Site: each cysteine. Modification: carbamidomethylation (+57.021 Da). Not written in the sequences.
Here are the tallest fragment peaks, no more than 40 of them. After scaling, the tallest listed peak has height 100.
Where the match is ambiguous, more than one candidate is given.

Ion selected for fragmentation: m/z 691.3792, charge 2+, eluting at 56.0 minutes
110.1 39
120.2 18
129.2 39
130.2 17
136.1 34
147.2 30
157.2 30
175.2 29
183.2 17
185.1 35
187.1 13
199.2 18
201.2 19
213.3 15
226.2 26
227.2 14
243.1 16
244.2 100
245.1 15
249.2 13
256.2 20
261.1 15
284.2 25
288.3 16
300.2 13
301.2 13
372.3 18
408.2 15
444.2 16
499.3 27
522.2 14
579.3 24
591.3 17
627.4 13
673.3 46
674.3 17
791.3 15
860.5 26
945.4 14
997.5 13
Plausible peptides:
  ALAEHGIVFGE(me)PK: fairly high, 85%
Precursor error: +2.7 ppm
Bonds covered: 9 of 12
Observed mass: 1380.744 Da
Order not fixed by the main ion series: A1-L2, I7-V8, G10-E11
Ions assigned: imm H 110.1 | imm F 120.2 | y_1-H2O 129.2 | y_1 147.2 | a_2 157.2 | b_2 185.1 | y_2-H2O 226.2 | y_2 244.2 | b_3 256.2 | y_4 444.2 | y_9(2+) 499.3 | b_5 522.2 | b_6 579.3 | y_5 591.3 | y_6-NH3 673.3 | y_6-NH3 M+1 674.3 | b_8 791.3 | y_8 860.5 | y_9 997.5

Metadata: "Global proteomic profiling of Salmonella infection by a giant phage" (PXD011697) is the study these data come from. The analysed material came from Salmonella phage SPN3US. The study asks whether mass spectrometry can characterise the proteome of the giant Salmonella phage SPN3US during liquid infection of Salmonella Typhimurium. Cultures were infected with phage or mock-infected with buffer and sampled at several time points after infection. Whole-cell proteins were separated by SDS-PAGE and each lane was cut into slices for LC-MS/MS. Conditions of this sample: material: cells; medium: M9CA medium with glucose. Cleavage enzyme: trypsin. Instrument | Orbitrap Fusion Lumos. Fragment tolerance: 0.5 m/z.